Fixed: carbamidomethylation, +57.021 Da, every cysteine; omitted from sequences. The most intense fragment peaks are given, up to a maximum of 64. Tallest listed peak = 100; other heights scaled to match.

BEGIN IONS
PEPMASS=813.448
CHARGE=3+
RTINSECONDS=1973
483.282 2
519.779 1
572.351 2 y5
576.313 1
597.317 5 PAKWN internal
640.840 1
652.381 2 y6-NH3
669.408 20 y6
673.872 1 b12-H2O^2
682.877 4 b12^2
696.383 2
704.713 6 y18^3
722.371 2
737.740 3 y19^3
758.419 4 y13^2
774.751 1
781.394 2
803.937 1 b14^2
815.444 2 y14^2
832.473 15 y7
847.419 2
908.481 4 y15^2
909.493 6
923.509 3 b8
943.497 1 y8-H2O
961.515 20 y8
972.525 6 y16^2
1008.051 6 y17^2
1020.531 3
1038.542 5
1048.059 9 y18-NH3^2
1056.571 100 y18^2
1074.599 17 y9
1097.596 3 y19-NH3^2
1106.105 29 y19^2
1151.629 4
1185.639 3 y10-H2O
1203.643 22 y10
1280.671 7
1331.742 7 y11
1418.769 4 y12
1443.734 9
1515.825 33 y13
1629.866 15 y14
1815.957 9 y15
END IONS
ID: VQVPAKWNPSKEIEYPGQVLR, probability 99%
Theoretical neutral mass: 2437.3118 Da
Share of listed intensity explained: 88%
Protein: Oxygen-evolving enhancer protein 2-1, chloroplastic (PSBP1, Q42029)
Position in protein: 105-125
Observed mass: 2437.322 Da
Order taken from the database: V1-Q2, G17-R21

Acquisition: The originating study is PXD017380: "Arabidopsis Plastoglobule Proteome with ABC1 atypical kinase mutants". Origin (species): Arabidopsis thaliana. Sample conditions: strain: Col-0; time: 2.5 weeks growth; medium: soil, 16 hour photoperiod. The proteins were cleaved with trypsin. The instrument used was Q Exactive.